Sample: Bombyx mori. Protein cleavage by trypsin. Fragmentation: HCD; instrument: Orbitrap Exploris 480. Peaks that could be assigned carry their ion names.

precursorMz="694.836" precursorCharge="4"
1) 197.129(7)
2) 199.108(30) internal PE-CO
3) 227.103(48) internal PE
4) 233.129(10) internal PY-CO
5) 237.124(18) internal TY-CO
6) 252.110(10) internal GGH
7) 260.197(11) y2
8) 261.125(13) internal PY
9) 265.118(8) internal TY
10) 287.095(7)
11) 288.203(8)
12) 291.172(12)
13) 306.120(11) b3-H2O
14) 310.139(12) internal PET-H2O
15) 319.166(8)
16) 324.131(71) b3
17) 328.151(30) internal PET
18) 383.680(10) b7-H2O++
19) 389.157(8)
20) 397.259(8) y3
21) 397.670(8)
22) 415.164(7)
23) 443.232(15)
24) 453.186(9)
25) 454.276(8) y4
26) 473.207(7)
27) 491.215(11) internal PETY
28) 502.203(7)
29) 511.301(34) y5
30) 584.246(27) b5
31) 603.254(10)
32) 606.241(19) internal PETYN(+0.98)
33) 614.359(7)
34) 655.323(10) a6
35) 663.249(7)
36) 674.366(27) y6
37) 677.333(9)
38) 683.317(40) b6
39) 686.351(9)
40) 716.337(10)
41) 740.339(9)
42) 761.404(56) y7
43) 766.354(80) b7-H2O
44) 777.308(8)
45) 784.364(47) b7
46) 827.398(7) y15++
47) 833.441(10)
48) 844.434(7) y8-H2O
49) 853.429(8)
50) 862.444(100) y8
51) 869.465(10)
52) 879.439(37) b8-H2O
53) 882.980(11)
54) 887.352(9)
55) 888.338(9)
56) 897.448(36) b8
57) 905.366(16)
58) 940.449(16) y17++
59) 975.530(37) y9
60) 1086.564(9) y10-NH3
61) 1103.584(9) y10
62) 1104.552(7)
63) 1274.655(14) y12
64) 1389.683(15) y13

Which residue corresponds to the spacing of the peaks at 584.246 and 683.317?
The gap equals 99.071 and corresponds to valine (V), which has a residue mass of 99.068.

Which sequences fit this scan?
DAHPYVTLPETYN(+0.98)GNQLTSYGGHIK
Confidence in the match: 95%

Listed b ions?
b3, b5, b6, b7 and b8.

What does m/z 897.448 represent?
That's b8 at m/z 897.448, in other words the first 8 residues (DAHPYVTL), charge 1+.